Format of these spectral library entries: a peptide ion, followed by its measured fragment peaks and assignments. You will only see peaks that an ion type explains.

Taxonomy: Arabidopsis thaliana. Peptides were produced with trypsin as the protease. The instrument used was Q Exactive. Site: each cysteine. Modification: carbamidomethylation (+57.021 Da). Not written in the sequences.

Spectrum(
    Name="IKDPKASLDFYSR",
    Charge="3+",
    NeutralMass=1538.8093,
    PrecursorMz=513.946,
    masses=np.array([543.7852,572.2891,592.3123,687.3097,713.8832,887.4276,958.4680]),
    heights=np.array([22,35,100,19,29,32,98]),
    annotation=["y9^2","y4","y10^2","y5","y12^2","y7","y8"]
)
Assignment confidence: almost certain